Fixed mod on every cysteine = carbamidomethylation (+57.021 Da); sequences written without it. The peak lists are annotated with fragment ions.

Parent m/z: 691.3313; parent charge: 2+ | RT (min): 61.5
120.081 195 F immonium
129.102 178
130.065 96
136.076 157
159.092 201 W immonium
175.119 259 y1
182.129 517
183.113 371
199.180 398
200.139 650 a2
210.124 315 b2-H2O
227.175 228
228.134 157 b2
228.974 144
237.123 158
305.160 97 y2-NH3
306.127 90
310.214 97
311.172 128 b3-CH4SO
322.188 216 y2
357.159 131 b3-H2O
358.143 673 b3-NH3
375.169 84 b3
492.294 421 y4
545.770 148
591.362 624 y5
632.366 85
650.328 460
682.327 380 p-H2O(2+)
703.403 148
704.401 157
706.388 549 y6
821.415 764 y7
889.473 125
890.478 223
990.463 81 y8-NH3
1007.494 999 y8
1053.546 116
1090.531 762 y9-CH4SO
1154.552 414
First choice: QVM[Oxidation]WDDVGIFR
Confidence: 99%
Mods: oxidation on M3; Formula: C62H92N16O18S; Calculated mass: 1380.6496 Da; Explained intensity: 64%; Cleavages seen: 8 of 10; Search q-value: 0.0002; Neutral mass: 1380.648 Da; Residues the ladder does not order: Q1-V2, G8-I9

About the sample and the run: Peptides were produced with trypsin as the protease. The spectra come from Orbitrap Exploris 480, and fragmentation was by HCD.